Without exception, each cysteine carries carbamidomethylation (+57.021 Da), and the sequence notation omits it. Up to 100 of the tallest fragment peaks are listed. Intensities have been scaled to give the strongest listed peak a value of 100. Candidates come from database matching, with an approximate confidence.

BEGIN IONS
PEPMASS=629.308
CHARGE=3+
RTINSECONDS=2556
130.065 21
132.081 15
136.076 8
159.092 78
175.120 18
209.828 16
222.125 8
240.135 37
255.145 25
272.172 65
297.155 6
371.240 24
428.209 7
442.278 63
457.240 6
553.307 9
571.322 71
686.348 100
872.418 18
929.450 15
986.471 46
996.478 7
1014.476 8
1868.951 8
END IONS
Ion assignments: 175.120 -> y1 +R, 272.172 -> y2 +P, 371.240 -> y3 +V, 442.278 -> y4 +A, 571.322 -> y5 +E, 686.348 -> y6 +D, 929.450 -> y8 +GW, 986.471 -> y9 +G, 255.145 -> y2-NH3, 553.307 -> y5-H2O, 428.209 -> y7-NH3++, 240.135 -> b2-H2O, 297.155 -> b3-H2O, 996.478 -> b11-H2O, 159.092 -> imm W
Best hit: EKGEKDGGVGGWDEAVPR, 0.99
Calculated mass: 1884.8966 Da; Matched intensity: 84%; Backbone bonds with an ion: 8 of 17; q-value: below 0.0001; Order not fixed by the main ion series: E1-V9, G11-W12

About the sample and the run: Derived from Toxoplasma gondii RH. Sample conditions: strain: RH; material: tachyzoites (purified from human foreskin fibroblasts); treatment: biotin 160 µM; time: 18 h; medium: D10 medium on human foreskin fibroblasts; extract: streptavidin pull-down of biotinylated proteins, on-bead trypsin digest. Digestion of the proteins employed trypsin. The spectra were recorded on Q Exactive.